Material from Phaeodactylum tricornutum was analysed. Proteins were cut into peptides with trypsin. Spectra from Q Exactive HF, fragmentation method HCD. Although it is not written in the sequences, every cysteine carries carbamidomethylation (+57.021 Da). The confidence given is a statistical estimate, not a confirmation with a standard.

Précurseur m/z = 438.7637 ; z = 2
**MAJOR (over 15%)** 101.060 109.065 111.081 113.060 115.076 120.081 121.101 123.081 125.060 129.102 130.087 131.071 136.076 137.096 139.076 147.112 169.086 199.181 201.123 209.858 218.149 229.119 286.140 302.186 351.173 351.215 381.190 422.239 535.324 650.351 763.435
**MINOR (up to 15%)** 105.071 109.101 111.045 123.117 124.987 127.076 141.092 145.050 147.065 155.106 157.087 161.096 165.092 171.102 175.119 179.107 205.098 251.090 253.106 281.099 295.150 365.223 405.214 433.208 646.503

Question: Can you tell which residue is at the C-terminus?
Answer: It is lysine (K).

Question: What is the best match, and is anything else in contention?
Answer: IIDLGFAK
Confidence in the match: 0.99

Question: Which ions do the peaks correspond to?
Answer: 199.181: a2, 120.081: imm. F, 286.140: internal DLG, 650.351: y6, 535.324: y5, 218.149: y2, 129.102: y1-H2O, 763.435: y7, 147.112: y1, 201.123: y2-NH3, 422.239: y4, 130.087: y1-NH3, 433.208: internal DLGF, 405.214: y4-NH3